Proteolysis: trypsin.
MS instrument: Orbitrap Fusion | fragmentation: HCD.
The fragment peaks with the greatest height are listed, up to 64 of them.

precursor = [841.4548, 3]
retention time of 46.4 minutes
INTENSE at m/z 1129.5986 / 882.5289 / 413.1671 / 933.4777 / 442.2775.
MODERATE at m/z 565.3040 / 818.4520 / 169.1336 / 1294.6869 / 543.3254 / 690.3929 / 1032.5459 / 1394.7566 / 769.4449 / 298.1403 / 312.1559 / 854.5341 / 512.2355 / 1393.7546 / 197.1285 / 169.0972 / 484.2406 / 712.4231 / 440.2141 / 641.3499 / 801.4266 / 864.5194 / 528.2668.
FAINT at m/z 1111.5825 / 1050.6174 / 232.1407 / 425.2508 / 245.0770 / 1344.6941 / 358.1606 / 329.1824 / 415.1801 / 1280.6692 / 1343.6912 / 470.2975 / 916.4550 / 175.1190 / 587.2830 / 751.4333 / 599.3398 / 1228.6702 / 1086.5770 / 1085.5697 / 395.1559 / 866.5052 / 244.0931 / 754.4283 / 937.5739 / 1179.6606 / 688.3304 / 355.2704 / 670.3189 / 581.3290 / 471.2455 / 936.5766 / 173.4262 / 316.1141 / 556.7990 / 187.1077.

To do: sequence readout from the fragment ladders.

Precursor record: m/z 841.4548 | charge 3+ | neutral mass 2521.343 Da.

With water plus a proton (19.018) as the starting point, the y ladder from the C-terminus reads:
y1 175.1190: +156.1012 = R
y2 232.1407: +57.0217 = G
y4 442.2775: +210.1368 = a gap that could be L/I + P
y5 543.3254: +101.0479 = T
y6 690.3929: +147.0675 = F
y7 818.4520: +128.0591 = Q
y8 933.4777: +115.0257 = D
y9 1032.5459: +99.0682 = V
y10 1129.5986: +97.0527 = P
y11 1228.6702: +99.0716 = V
y12 1343.6912: +115.0210 = D
Last y ion to whole peptide (MH+): 1178.66 = residues not identified by this step

The b series is read from the N-terminus and starts from a proton (1.007):
b 355.2704: +354.2631 = residues not identified by this step
b 470.2975: +115.0271 = D
b 599.3398: +129.0423 = E
b 712.4231: +113.0833 = L/I
b 769.4449: +57.0218 = G
b 882.5289: +113.0840 = L/I
b 1050.6174: +168.0885 = a gap that could be A + P
b 1179.6606: +129.0432 = E
b 1294.6869: +115.0263 = D
b 1393.7546: +99.0677 = V

The steps fix {354.2631}DELGL{168.0885}EDVPVDQFT{210.1368}GR, where a mass stands for residues that they leave open. L is written for L/I.

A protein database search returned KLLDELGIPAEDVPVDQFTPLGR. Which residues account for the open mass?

354.2631: KLL, 354.263 by calculation
168.0885: PA, 168.090 by calculation
210.1368: PL, 210.137 by calculation
The peptide's calculated mass is 2521.343 Da.

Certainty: 0.99
Fragment matches:
169.0972 → internal-PA
169.1336 → b3-H2O^2
175.1190 → y1
197.1285 → internal-VP
232.1407 → y2
244.0931 → internal-DQ
245.0770 → internal-DE
298.1403 → internal-PAE
312.1559 → internal-DVP
316.1141 → internal-AED
355.2704 → b3
358.1606 → internal-LDE
413.1671 → internal-PAED
415.1801 → internal-DELG
425.2508 → y4-NH3
440.2141 → internal-PVDQ
442.2775 → y4
470.2975 → b4
471.2455 → internal-LLDE
512.2355 → internal-PAEDV
543.3254 → y5
565.3040 → y10^2
581.3290 → b5-H2O
587.2830 → internal-PVDQF
599.3398 → b5
688.3304 → internal-PVDQFT
690.3929 → y6
712.4231 → b6
751.4333 → b7-H2O
769.4449 → b7
801.4266 → y7-NH3
818.4520 → y7
854.5341 → a8
864.5194 → b8-H2O
882.5289 → b8
916.4550 → y8-NH3
933.4777 → y8
1032.5459 → y9
1050.6174 → b10
1111.5825 → y10-H2O
1129.5986 → y10
1179.6606 → b11
1228.6702 → y11
1294.6869 → b12
1343.6912 → y12
1344.6941 → y12 isotope
1393.7546 → b13
1394.7566 → b13 isotope